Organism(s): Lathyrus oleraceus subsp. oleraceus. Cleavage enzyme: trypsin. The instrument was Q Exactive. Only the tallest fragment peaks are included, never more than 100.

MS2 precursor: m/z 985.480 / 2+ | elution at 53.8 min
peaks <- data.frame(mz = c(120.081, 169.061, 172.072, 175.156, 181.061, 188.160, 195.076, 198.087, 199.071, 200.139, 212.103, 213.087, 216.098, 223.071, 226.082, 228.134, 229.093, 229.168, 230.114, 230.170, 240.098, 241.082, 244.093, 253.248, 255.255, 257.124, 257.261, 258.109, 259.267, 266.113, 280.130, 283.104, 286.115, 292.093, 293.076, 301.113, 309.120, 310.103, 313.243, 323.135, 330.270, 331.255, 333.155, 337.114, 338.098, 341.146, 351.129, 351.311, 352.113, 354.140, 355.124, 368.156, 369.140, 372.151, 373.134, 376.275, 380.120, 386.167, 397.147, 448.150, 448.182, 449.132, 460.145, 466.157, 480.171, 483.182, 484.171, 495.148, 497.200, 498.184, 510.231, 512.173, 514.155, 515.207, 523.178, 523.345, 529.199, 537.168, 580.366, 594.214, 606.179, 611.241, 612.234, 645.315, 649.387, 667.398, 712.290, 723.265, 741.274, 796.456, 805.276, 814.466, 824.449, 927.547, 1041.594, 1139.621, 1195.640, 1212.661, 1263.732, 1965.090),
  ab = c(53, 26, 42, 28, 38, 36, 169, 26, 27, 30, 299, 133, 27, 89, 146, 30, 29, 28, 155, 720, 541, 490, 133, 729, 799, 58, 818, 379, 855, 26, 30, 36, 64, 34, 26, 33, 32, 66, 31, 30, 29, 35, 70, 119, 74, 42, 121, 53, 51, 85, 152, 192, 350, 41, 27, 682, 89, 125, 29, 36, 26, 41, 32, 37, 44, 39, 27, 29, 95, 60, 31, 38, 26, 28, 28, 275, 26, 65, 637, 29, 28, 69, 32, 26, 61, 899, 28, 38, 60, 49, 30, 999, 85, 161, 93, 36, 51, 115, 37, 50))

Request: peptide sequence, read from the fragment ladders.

Charge 2+ and m/z 985.480 put the neutral mass of the precursor at 1968.945 Da.

y series (read from the C-terminus; start 19.018, water plus a proton):
y1 376.275: +357.257 = K(+229.16)
y2 523.345: +147.070 = F
y3 580.366: +57.021 = G
y4 667.398: +87.032 = S
y5 814.466: +147.068 = F
y6 927.547: +113.081 = L/I
y7 1041.594: +114.047 = N
y9 1212.661: +171.067 = a gap consistent with G + N
From the end of the y ladder to the whole peptide (MH+): 757.29 = a gap of unknown composition

Series: b; read from: N-terminus; start: a proton (1.007):
b2 258.109: +257.102 = a gap consistent with A + W, or E + Q
b3 386.167: +128.058 = Q
b4 515.207: +129.040 = E

The complement of y 1212.661 lies 243.09 from b 515.207: a gap consistent with D + Q, or E + N, or G + W

These steps get as far as <gap 257.102>QE<gap 243.09><gap 171.067>NLFSGFK[TMT6plex], leaving the gaps open. L = Leu or Ile.

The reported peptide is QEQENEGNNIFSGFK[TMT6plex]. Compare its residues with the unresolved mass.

QE accounts for the 257.102 gap (calc. 257.101).
NE accounts for the 243.09 gap (calc. 243.086).
GN accounts for the 171.067 gap (calc. 171.064).
Whole peptide: calculated 1968.938 Da, measured 1968.945.

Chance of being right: 0.99
Peaks accounted for:
y1: 376.28
y2: 523.35
y3: 580.37
y4: 667.40
y5: 814.47
y6: 927.55
y7: 1041.59
y9: 1212.66
b2: 258.11
b3: 386.17
b4: 515.21
y4-H2O: 649.39
y5-H2O: 796.46
y9-NH3: 1195.64
b2-H2O: 240.10
b2-NH3: 241.08
b3-H2O: 368.16
b3-NH3: 369.14
b4-H2O: 497.20
b4-NH3: 498.18
b5-H2O: 611.24
b6-NH3: 741.27
a2: 230.11
int GN: 172.07
int NI-CO: 200.14
int EN-CO: 216.10
int EN-H2O: 226.08
int NI: 228.13
int NN: 229.09
int EN: 244.09
int NEG-H2O: 283.10
int GNN: 286.12
int NEG: 301.11
int QEN-H2O: 354.14
int ENE-H2O: 355.12
int QEN: 372.15
int ENE: 373.13
immonium F: 120.08
intact tag: 230.17